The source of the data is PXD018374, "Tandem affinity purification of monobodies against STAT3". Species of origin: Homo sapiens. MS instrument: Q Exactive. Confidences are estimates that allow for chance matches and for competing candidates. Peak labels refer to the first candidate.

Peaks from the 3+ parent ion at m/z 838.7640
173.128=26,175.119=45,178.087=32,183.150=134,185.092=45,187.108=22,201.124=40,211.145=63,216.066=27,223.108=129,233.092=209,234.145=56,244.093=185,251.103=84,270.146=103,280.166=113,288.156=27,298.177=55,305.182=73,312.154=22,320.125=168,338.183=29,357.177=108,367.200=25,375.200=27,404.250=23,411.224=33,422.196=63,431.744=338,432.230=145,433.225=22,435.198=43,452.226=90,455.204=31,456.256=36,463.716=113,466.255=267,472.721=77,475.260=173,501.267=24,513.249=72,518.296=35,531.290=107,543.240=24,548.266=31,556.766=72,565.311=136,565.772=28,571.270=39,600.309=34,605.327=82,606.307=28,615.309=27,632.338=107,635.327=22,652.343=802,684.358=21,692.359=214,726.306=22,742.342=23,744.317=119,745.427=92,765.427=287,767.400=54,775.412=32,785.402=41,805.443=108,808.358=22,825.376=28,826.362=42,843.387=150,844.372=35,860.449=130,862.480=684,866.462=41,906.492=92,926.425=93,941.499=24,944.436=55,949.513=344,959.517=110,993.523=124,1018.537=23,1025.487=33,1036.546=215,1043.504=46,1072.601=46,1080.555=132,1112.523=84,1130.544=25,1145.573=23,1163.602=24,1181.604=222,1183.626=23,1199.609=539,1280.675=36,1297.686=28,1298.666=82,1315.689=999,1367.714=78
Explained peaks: no ion series assigned
Candidate sequences: no reliable match
Measured neutral mass: 2513.270 Da